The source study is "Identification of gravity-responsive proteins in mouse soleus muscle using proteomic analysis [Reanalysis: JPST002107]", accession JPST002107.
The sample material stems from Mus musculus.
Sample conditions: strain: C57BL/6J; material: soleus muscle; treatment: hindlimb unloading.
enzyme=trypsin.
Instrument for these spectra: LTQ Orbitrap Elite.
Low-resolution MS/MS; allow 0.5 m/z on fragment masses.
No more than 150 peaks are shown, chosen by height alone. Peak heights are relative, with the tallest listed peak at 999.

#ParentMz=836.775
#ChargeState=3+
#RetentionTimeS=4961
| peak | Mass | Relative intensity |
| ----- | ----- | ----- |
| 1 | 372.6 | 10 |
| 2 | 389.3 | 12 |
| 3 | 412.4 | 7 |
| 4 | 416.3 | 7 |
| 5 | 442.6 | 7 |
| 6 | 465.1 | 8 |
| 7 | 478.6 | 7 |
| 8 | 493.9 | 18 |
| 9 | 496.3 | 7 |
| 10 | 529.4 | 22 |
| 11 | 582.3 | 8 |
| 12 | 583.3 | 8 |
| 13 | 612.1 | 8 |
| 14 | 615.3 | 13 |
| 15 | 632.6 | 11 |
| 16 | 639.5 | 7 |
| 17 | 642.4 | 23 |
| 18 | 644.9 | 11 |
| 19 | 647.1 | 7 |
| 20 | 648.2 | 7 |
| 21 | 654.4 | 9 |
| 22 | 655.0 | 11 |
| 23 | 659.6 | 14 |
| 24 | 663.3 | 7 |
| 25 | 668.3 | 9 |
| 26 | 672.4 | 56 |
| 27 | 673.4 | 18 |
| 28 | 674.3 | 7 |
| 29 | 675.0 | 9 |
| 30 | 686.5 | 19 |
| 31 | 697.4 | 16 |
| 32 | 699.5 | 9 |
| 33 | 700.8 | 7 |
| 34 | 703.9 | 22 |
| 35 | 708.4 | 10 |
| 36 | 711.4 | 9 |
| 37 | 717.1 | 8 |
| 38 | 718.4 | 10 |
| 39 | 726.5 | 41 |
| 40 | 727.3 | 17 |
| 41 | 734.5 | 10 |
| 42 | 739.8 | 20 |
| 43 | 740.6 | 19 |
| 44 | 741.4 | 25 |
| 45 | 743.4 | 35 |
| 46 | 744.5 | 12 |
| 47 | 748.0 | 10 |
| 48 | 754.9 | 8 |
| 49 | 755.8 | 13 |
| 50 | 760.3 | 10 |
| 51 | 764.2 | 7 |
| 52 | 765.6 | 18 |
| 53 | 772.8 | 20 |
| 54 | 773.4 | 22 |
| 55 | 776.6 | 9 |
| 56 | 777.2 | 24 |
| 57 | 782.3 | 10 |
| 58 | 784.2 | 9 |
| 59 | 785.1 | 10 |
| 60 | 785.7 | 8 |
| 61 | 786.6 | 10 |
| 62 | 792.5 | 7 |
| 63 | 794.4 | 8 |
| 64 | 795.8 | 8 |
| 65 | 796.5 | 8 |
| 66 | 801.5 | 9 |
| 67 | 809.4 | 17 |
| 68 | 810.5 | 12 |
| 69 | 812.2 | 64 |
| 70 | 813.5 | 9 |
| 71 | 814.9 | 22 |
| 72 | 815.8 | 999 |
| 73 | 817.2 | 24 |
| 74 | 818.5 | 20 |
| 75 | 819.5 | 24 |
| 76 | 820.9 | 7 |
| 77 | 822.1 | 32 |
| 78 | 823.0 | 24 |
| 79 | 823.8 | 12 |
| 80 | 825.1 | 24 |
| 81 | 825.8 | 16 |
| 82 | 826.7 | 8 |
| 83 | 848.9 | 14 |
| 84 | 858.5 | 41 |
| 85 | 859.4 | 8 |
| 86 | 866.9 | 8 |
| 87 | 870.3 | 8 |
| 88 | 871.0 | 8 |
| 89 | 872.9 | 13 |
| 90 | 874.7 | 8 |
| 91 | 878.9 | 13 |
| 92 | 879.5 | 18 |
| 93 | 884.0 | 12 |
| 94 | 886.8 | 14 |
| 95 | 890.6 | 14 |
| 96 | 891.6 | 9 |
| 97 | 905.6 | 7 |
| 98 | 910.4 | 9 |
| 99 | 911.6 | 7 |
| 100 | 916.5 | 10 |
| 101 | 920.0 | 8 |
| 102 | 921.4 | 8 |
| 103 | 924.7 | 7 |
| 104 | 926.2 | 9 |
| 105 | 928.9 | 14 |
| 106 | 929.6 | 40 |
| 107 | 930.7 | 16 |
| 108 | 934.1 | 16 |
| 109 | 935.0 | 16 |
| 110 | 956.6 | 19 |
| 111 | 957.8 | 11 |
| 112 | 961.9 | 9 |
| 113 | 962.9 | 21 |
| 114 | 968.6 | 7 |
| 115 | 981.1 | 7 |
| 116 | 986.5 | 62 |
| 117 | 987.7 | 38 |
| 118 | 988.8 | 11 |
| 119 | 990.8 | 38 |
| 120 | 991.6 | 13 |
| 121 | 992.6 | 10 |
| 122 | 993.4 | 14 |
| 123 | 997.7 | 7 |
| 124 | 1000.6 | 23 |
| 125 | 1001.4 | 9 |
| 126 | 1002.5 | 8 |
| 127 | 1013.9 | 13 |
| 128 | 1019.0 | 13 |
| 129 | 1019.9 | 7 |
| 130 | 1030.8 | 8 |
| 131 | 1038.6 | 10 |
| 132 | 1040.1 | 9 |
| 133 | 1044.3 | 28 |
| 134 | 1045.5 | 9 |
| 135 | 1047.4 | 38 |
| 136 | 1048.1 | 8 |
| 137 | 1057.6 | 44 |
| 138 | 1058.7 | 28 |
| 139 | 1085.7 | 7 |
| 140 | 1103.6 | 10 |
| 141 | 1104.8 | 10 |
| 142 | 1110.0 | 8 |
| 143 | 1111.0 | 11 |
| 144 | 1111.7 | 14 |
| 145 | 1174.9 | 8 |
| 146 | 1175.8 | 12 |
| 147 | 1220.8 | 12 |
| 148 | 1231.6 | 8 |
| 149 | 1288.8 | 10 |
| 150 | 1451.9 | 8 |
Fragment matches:
- b(6), 642.4
- y(6), 672.4
- y(6) isotope, 673.4
- y(7), 743.4
- y(7) isotope, 744.5
- y(15)++, 777.2
- y(8), 858.5
- y(8) isotope, 859.4
- y(9), 929.6
- y(9) isotope, 930.7
- y(10), 986.5
- y(10) isotope, 987.7
- y(19)++, 990.8
- y(11), 1057.6
- y(11) isotope, 1058.7
Top hit: SSLKLLSNLFANYAGADAPADK[+57.0215]GK
Confidence: 50%
Alternative assignments: SSLKLLSNLFANYAGADAPAD[+57.0215]KGK (confidence 10%)